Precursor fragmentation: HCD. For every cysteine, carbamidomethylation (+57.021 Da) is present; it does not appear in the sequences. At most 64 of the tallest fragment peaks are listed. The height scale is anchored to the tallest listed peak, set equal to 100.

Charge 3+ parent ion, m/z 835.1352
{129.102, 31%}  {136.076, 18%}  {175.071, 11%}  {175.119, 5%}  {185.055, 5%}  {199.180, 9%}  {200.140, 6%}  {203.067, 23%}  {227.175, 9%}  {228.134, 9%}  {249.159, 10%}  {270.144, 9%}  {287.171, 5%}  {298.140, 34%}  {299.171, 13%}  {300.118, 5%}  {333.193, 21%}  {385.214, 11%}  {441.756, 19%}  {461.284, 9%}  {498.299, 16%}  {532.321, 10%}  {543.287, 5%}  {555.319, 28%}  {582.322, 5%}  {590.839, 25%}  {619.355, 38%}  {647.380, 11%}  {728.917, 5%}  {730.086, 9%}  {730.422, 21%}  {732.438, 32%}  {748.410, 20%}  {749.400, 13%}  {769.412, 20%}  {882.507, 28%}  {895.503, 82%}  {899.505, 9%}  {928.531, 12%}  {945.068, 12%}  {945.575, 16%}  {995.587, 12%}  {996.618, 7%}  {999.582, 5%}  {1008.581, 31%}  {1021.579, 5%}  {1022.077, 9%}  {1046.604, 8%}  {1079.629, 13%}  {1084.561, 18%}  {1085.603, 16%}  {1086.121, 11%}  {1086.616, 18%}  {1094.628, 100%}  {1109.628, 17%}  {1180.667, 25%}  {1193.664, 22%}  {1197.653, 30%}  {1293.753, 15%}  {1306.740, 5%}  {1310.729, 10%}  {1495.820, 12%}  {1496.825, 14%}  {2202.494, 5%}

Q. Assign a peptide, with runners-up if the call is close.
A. DSLPSDTRLVLLNAIYLSAKWK (99%)

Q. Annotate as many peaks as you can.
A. 333.19 = y2 +WK; 461.28 = y3 +K; 532.32 = y4 +A; 619.36 = y5 +S; 732.44 = y6 +L; 895.50 = y7 +Y; 1008.58 = y8 +I; 1079.63 = y9 +A; 1193.66 = y10 +N; 1306.74 = y11 +L; 945.07 = y16^2; 1094.63 = y19^2 +PSD; 730.09 = y19^3; 203.07 = b2 +DS; 1084.56 = b10; 1197.65 = b11 +L; 1310.73 = b12 +L; 1495.82 = b14 +NA; 748.41 = b14^2; 1022.08 = b19^2; 1086.12 = b20^2 +K; 129.10 = y1-18; 1085.60 = y19-18^2; 185.06 = b2-18; 298.14 = b3-18; 175.07 = a2; 199.18 = int. LL-28; 200.14 = int. AK; 227.18 = int. LL; 228.13 = int. LN; 287.17 = int. SAK; 299.17 = int. LNA; 300.12 = int. PSD; 136.08 = Imm-Y; 730.42 = y19^3 isotope; 945.58 = y16^2 isotope; 1086.62 = b20^2 isotope; 1496.83 = b14 isotope